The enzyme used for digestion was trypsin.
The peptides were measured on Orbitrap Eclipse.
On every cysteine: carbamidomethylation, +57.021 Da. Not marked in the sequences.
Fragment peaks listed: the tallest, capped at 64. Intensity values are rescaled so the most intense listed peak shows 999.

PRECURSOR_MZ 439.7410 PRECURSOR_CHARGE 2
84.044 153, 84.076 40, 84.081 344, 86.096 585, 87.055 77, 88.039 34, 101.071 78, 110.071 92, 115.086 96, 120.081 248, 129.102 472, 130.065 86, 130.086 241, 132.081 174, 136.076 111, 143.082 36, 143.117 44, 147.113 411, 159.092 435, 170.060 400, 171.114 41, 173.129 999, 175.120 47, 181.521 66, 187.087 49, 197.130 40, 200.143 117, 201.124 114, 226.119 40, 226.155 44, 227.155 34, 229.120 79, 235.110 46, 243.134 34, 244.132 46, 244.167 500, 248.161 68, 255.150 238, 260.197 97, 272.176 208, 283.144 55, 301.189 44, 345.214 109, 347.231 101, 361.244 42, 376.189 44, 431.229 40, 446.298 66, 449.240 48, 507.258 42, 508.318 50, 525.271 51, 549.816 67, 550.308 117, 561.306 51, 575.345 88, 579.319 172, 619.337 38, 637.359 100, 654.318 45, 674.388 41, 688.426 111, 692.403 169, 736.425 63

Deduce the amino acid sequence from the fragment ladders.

For the precursor at m/z 439.7410 in charge state 2+, the neutral mass is 877.467 Da.

Series: y; read from: C-terminus; start: water plus a proton (19.018):
y1 147.113: +128.095 = K
y2 244.167: +97.054 = P
y3 345.214: +101.047 = T
y5 579.319: +234.105 = maybe A + Y, or F + S, or H + P; order not shown
y6 692.403: +113.084 = L/I
From the last y ion to the whole peptide (MH+): 186.07 = W

Result: WL(234.105 Da)TPK, incomplete where a mass is shown. I and L are not distinguished.

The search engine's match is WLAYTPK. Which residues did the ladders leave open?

234.105 Da is AY, whose residues add up to 234.100.
Peptide mass: 877.470 Da (calculated).

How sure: confident, 99%
Peaks accounted for: 86.096 is imm. L/I, 244.167 is y2, 129.102 is y1-H2O, 159.092 is imm. W, 147.113 is y1, 84.081 is imm. K-NH3, 130.086 is y1-NH3, 272.176 is a2, 579.319 is y5, 692.403 is y6, 136.076 is imm. Y, 345.214 is y3, 561.306 is y5-H2O, 449.240 is internal LAYT, 226.155 is y2-H2O, 674.388 is y6-H2O, 431.229 is parent-NH3++